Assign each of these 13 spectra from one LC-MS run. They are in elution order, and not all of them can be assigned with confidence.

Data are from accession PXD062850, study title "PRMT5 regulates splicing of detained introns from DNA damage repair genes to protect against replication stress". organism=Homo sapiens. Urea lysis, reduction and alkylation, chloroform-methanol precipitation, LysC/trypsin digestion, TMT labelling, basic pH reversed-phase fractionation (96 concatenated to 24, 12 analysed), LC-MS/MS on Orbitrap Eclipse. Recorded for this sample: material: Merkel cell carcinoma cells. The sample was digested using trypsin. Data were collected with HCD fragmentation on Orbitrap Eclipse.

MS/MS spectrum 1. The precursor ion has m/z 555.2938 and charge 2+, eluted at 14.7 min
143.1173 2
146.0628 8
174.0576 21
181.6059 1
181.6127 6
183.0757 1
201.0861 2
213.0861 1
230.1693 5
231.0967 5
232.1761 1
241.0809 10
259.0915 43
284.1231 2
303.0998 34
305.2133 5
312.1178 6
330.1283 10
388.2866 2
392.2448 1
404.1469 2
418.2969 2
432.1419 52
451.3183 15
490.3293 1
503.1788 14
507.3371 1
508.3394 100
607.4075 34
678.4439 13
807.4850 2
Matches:
#1 (+42.01)-MEDLGAK(+304.21) - speculative, 25%
#2 (+42.01)-MEDIGAK(+304.21) - speculative, 5%
Measured neutral mass: 1108.573 Da
Explained peaks (top candidate):
143.1173 2 ?
146.0628 8 a1
174.0576 21 b1
181.6059 1 ?
181.6127 6 ?
183.0757 1 ?
201.0861 2 ?
213.0861 1 ?
230.1693 5 ?
231.0967 5 ?
232.1761 1 ?
241.0809 10 ?
259.0915 43 ?
284.1231 2 ?
303.0998 34 b2
305.2133 5 whole tag
312.1178 6 ?
330.1283 10 ?
388.2866 2 ?
392.2448 1 ?
404.1469 2 ?
418.2969 2 ?
432.1419 52 ?
451.3183 15 y1
490.3293 1 ?
503.1788 14 ?
507.3371 1 ?
508.3394 100 ?
607.4075 34 ?
678.4439 13 ?
807.4850 2 y5

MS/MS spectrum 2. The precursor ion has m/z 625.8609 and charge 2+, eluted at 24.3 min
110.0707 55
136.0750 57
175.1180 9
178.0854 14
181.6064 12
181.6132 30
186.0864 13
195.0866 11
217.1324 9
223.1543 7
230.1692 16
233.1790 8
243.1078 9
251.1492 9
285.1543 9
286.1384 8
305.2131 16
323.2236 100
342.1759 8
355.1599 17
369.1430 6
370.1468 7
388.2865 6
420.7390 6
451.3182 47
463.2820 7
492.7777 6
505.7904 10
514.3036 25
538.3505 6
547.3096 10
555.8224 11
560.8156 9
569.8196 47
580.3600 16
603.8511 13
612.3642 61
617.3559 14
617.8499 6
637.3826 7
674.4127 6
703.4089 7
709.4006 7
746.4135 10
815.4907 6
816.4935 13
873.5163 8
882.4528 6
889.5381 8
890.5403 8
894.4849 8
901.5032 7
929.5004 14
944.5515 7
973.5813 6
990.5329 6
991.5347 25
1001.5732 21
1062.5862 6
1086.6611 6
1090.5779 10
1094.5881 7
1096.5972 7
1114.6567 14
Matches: no reliable match
Measured neutral mass: 1249.707 Da

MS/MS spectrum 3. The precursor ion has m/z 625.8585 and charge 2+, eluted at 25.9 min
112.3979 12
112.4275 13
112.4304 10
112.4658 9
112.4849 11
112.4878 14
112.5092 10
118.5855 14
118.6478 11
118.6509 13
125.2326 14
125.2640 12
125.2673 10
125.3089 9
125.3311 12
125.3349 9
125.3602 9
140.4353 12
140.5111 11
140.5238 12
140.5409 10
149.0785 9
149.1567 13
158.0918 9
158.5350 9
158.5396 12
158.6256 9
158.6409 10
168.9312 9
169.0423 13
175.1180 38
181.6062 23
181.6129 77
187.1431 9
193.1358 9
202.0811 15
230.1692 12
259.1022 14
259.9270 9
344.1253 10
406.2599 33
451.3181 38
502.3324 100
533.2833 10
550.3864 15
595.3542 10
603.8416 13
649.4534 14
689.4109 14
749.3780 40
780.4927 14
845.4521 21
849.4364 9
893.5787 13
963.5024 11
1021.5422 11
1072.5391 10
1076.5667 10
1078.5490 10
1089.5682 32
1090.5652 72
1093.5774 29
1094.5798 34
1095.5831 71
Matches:
#1 (+304.21)-TPMDLTIR - tentative, 45%
Measured neutral mass: 1249.702 Da
Explained peaks:
112.3979 12 ?
112.4275 13 ?
112.4304 10 ?
112.4658 9 ?
112.4849 11 ?
112.4878 14 ?
112.5092 10 ?
118.5855 14 ?
118.6478 11 ?
118.6509 13 ?
125.2326 14 ?
125.2640 12 ?
125.2673 10 ?
125.3089 9 ?
125.3311 12 ?
125.3349 9 ?
125.3602 9 ?
140.4353 12 ?
140.5111 11 ?
140.5238 12 ?
140.5409 10 ?
149.0785 9 ?
149.1567 13 ?
158.0918 9 y1-NH3
158.5350 9 ?
158.5396 12 ?
158.6256 9 ?
158.6409 10 ?
168.9312 9 ?
169.0423 13 ?
175.1180 38 y1
181.6062 23 ?
181.6129 77 ?
187.1431 9 ?
193.1358 9 ?
202.0811 15 ?
230.1692 12 ?
259.1022 14 ?
259.9270 9 ?
344.1253 10 int. PMD
406.2599 33 b1
451.3181 38 ?
502.3324 100 y4
533.2833 10 ?
550.3864 15 ?
595.3542 10 ?
603.8416 13 ?
649.4534 14 ?
689.4109 14 ?
749.3780 40 b4
780.4927 14 ?
845.4521 21 y7
849.4364 9 ?
893.5787 13 ?
963.5024 11 b6
1021.5422 11 ?
1072.5391 10 ?
1076.5667 10 ?
1078.5490 10 ?
1089.5682 32 ?
1090.5652 72 ?
1093.5774 29 ?
1094.5798 34 ?
1095.5831 71 ?

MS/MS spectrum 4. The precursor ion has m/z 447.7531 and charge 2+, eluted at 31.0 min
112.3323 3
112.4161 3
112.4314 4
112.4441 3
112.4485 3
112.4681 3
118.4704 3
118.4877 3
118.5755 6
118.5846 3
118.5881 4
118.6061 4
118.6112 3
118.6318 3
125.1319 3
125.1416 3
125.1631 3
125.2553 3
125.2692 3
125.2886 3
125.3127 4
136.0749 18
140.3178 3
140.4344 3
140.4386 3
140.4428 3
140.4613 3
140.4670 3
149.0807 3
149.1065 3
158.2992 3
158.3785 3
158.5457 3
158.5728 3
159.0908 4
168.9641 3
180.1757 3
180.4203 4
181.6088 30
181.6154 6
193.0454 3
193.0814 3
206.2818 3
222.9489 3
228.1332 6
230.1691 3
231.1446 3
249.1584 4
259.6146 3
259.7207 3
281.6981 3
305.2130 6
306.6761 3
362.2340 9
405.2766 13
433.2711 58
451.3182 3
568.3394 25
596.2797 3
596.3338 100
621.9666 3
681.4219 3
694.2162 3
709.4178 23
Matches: no confident match
Measured neutral mass: 893.492 Da

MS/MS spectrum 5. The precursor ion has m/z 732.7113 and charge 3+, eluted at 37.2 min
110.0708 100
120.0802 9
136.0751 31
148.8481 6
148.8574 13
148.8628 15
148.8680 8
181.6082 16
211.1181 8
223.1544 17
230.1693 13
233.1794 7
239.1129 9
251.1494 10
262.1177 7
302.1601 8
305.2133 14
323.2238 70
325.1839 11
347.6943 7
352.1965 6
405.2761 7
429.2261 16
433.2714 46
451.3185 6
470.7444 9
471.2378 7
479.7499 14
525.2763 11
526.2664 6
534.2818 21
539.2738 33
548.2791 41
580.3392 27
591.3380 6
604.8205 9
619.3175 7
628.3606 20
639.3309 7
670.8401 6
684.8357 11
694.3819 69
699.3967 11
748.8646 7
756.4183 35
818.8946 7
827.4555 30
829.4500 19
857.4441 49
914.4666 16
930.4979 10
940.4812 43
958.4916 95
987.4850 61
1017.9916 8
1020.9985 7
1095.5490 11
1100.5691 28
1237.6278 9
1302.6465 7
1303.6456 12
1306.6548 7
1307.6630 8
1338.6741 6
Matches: no reliable match
Measured neutral mass: 2195.112 Da

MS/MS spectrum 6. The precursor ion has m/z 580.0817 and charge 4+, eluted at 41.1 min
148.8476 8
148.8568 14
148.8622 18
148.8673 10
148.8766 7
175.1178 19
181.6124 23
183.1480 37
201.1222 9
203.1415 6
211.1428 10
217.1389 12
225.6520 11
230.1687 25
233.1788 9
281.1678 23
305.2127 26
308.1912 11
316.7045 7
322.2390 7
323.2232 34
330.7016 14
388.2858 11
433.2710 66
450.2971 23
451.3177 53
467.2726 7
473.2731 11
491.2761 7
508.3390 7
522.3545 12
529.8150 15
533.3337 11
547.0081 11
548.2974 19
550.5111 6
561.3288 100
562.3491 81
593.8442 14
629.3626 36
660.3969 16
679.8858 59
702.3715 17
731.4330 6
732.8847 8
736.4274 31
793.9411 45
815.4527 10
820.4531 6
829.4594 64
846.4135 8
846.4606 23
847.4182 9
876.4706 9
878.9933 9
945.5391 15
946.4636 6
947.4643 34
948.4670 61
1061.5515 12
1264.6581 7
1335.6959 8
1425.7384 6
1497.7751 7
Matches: unknown
Measured neutral mass: 2316.298 Da

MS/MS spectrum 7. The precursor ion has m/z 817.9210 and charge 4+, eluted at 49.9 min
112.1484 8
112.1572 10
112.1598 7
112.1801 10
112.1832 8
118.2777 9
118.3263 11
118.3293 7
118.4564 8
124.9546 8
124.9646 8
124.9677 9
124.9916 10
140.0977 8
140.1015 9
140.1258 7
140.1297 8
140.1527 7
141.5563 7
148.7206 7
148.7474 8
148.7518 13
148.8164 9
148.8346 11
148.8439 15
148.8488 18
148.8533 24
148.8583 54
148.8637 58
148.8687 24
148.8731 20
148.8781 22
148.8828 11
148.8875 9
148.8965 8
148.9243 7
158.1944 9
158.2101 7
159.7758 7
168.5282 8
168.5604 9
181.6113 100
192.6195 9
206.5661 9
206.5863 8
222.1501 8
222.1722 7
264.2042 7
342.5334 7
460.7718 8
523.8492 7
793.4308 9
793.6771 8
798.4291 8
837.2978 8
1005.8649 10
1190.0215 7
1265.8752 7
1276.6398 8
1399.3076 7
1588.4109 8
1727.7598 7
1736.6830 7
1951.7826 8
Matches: no confident match
Measured neutral mass: 3267.655 Da

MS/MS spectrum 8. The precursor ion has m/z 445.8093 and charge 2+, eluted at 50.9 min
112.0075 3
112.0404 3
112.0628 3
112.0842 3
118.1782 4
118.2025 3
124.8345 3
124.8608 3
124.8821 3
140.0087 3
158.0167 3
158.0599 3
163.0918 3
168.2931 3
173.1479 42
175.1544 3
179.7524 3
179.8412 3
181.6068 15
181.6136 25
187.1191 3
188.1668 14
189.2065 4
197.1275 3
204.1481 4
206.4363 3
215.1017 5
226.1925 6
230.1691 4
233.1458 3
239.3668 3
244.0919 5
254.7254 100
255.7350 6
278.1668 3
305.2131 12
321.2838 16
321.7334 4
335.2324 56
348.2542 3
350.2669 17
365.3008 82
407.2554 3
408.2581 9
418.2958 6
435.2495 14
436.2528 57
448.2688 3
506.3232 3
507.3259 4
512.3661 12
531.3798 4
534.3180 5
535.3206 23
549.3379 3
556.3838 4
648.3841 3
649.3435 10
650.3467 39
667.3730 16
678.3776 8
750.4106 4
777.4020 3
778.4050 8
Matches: not identified
Measured neutral mass: 889.604 Da

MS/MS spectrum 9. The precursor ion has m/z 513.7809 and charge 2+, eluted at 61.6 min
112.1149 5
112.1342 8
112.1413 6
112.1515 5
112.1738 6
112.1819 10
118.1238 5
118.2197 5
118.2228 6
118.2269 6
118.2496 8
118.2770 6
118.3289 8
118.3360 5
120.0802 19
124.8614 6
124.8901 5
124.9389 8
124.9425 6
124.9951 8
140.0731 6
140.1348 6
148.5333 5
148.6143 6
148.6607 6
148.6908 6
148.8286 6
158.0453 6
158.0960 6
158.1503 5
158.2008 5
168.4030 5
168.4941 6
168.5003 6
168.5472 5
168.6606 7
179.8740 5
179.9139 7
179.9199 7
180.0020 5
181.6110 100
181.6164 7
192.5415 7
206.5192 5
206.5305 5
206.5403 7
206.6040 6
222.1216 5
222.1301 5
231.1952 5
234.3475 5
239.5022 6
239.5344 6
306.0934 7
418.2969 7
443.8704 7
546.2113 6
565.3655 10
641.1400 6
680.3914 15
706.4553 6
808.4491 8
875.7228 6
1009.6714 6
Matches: unassigned
Measured neutral mass: 1025.547 Da

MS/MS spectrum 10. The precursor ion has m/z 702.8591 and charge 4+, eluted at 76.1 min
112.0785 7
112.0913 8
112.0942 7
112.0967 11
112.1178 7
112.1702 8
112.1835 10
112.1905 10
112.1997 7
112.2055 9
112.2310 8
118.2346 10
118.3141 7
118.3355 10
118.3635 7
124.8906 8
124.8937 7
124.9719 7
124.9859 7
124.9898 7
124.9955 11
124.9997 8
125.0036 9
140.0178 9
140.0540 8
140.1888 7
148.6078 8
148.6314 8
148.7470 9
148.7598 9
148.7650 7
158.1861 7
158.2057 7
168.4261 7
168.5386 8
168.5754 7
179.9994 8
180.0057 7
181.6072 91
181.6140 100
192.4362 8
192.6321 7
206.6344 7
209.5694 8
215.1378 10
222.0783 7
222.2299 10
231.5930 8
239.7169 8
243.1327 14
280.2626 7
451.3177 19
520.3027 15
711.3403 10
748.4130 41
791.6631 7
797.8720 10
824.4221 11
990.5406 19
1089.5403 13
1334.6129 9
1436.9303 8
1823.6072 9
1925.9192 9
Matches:
#1 (+304.21)-SQLDLELEIENMGAHLNAYTSR - good, 90%
Precursor mass error: -0.4 ppm
Cleavages seen: 7 of 21
From protein: Mitochondrial-processing peptidase subunit beta (PMPCB, O75439)
Measured neutral mass: 2807.407 Da
Explained peaks:
112.0785 7 ?
112.0913 8 ?
112.0942 7 ?
112.0967 11 ?
112.1178 7 ?
112.1702 8 ?
112.1835 10 ?
112.1905 10 ?
112.1997 7 ?
112.2055 9 ?
112.2310 8 ?
118.2346 10 ?
118.3141 7 ?
118.3355 10 ?
118.3635 7 ?
124.8906 8 ?
124.8937 7 ?
124.9719 7 ?
124.9859 7 ?
124.9898 7 ?
124.9955 11 ?
124.9997 8 ?
125.0036 9 ?
140.0178 9 ?
140.0540 8 ?
140.1888 7 ?
148.6078 8 ?
148.6314 8 ?
148.7470 9 ?
148.7598 9 ?
148.7650 7 ?
158.1861 7 ?
158.2057 7 ?
168.4261 7 ?
168.5386 8 ?
168.5754 7 ?
179.9994 8 ?
180.0057 7 ?
181.6072 91 ?
181.6140 100 ?
192.4362 8 ?
192.6321 7 ?
206.6344 7 ?
209.5694 8 ?
215.1378 10 ?
222.0783 7 ?
222.2299 10 ?
231.5930 8 ?
239.7169 8 ?
243.1327 14 ?
280.2626 7 ?
451.3177 19 ?
520.3027 15 b2
711.3403 10 y6
748.4130 41 b4
791.6631 7 ?
797.8720 10 ?
824.4221 11 y7
990.5406 19 b6
1089.5403 13 y10
1334.6129 9 y12
1436.9303 8 ?
1823.6072 9 ?
1925.9192 9 ?

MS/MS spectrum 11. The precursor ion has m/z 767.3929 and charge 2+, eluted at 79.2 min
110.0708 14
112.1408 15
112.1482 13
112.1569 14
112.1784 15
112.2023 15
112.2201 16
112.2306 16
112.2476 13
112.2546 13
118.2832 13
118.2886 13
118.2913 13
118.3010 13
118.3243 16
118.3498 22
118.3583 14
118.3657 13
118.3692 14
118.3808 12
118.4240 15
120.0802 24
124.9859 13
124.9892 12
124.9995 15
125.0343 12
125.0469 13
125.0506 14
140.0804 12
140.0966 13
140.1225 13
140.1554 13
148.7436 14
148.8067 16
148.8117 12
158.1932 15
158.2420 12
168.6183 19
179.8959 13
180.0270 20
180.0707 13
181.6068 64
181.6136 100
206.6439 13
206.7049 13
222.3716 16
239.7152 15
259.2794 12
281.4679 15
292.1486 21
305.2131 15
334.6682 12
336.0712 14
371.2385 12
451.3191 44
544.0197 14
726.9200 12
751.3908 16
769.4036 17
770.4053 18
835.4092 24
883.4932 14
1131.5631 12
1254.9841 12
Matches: no reliable match
Measured neutral mass: 1532.771 Da

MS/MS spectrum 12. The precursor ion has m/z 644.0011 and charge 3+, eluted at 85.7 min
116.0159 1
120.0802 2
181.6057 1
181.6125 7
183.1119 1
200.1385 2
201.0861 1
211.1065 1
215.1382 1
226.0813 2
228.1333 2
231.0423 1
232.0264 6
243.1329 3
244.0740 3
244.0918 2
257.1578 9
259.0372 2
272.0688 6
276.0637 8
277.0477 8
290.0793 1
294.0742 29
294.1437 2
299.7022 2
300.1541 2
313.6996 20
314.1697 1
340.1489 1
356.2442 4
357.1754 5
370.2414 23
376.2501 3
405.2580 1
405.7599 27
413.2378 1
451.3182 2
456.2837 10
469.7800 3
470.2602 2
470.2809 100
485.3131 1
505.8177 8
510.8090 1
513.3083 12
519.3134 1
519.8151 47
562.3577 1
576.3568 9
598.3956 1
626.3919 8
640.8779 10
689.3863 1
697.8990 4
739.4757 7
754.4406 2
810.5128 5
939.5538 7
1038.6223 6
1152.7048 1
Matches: no reliable match
Measured neutral mass: 1928.981 Da

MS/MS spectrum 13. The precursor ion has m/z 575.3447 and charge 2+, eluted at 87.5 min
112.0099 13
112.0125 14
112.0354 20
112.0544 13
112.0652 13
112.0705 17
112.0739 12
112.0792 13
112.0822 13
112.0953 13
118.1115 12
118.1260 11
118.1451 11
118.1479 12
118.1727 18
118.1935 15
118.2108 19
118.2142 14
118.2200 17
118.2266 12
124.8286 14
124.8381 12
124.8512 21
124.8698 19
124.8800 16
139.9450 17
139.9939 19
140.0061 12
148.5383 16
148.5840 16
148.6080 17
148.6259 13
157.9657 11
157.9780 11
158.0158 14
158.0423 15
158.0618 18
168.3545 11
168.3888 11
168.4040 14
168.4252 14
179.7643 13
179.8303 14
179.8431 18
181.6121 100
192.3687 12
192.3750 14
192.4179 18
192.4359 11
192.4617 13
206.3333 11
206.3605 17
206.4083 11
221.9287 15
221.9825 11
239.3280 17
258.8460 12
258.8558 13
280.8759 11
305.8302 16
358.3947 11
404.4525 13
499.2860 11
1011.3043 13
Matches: unknown
Measured neutral mass: 1148.675 Da